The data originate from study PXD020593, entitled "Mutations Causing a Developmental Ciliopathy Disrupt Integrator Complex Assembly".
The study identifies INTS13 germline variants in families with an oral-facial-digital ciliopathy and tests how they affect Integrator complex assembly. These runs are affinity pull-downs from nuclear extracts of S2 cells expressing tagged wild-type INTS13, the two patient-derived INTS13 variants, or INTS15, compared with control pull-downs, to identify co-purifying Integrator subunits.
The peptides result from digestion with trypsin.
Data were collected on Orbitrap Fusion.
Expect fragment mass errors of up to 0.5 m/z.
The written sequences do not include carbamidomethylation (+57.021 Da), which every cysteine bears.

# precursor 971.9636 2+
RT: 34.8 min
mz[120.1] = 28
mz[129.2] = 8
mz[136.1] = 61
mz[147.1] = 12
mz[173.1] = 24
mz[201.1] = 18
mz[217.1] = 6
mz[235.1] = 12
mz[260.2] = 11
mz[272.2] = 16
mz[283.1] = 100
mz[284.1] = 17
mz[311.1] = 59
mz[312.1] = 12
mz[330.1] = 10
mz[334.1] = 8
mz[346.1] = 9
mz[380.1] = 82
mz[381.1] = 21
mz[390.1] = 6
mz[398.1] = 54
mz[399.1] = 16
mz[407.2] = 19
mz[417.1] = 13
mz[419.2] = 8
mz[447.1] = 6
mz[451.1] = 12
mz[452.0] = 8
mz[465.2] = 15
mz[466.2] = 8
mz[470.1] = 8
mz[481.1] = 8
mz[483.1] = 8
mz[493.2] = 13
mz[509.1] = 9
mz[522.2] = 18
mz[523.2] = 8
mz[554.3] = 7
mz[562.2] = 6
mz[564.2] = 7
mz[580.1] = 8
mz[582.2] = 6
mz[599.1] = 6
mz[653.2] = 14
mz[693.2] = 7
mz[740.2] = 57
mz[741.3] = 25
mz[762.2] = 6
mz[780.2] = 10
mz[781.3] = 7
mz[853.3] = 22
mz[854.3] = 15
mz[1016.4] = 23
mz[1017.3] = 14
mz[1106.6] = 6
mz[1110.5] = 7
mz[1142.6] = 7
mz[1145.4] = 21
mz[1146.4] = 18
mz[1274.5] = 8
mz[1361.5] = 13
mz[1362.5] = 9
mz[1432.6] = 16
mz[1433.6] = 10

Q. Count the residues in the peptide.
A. The peptide has 16 residues.

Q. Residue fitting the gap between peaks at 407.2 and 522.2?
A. Gap of 115.0 observed, consistent with residue mass 115.0 for aspartate (D).

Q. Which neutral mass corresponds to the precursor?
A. That works out to 1941.913 Da: (m/z − 1.00728) × 2.

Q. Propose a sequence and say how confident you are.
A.
1. YFSIASEEYISMDFLK (confident)

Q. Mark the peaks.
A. y1 147.1, y2 260.2, y3 407.2, y4 522.2, y5 653.2, y6 740.2, y7 853.3, y8 1016.4, y8++ 509.1, y9 1145.4, y10 1274.5, y11 1361.5, y12 1432.6, b2 311.1, b3 398.1, b5 582.2, y1-H2O 129.2, y3-NH3 390.1, b3-H2O 380.1, b4-H2O 493.2, b5-H2O 564.2, b7-H2O 780.2, a2 283.1, a4 483.1, a5 554.3, immonium F 120.1, b3-H2O isotope 381.1, b3 isotope 399.1, y4 isotope 523.2, y6 isotope 741.3, y7 isotope 854.3, y8 isotope 1017.3, y9 isotope 1146.4, y11 isotope 1362.5, y12 isotope 1433.6

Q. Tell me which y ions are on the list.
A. y1, y2, y3, y4, y5, y6, y7, y8, y9, y10, y11 and y12.

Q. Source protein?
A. Protein asunder (Asun, Q9VEX5, Drosophila melanogaster), residues 17 to 32.

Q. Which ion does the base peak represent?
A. Ion a2 is the peak at m/z 283.1: the first 2 residues (YF), charge 1+, minus CO.